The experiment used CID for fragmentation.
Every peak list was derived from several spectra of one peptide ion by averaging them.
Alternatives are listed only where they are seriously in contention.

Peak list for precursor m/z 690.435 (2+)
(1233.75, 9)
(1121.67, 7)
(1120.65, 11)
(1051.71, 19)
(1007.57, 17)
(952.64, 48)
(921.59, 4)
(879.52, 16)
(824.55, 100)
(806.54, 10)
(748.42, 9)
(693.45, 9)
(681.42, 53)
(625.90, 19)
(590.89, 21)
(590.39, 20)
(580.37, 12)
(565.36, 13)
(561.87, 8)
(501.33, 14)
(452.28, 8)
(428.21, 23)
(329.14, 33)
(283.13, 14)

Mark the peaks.
y4: 501.33
y7: 824.55
y8: 952.64
y9: 1051.71
y10^2: 561.87
y11^2: 590.39
y12^2: 625.90
b4: 329.14
b5: 428.21
b9: 879.52
b10: 1007.57
b11: 1120.65
b12: 1233.75
b8-18: 748.42
prec-18^2: 681.42
PLLQ internal: 452.28
PLLQL internal: 565.36
y11^2 iso1: 590.89
b11 iso1: 1121.67

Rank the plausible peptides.
1. EAGAVKPLLQLLK (0.99)